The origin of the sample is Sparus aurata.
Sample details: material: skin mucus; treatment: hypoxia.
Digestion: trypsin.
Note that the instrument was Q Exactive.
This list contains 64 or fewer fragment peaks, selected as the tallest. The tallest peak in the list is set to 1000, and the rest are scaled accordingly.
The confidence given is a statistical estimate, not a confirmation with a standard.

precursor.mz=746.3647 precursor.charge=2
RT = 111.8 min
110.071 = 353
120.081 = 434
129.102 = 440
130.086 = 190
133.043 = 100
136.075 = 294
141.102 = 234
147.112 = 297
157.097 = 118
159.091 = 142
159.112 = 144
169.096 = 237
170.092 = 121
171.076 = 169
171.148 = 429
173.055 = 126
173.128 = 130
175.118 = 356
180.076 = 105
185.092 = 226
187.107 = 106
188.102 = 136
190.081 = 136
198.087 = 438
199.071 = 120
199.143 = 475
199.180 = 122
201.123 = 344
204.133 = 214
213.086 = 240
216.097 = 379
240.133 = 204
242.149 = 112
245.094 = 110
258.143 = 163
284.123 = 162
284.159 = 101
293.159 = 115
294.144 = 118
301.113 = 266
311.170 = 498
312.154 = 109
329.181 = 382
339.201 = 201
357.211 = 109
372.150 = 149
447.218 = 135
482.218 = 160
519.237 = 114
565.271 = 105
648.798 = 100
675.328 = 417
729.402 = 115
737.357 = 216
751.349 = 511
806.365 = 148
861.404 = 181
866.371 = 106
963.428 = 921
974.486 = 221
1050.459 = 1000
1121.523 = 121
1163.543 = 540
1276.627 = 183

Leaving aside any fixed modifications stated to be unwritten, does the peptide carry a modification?
No, none.

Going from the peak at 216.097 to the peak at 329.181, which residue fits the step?
A gap of 113.084 fits leucine or isoleucine (L/I), residue mass 113.084.

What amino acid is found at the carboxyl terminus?
It is arginine (R).

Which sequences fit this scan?
QSIISPDWNFER (confident)

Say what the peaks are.
120.081: immonium F; 157.097: internal SP-CO; 159.091: immonium W; 173.128: internal SI-CO; 175.118: y1; 185.092: internal SP; 188.102: a2; 198.087: b2-H2O; 199.071: b2-NH3; 201.123: internal SI; 213.086: internal PD; 216.097: b2; 311.170: b3-H2O; 312.154: b3-NH3; 329.181: b3; 482.218: y7²⁺; 565.271: y4; 737.357: precursor-H2O²⁺; 751.349: y5; 866.371: y6; 963.428: y7; 1050.459: y8; 1163.543: y9; 1276.627: y10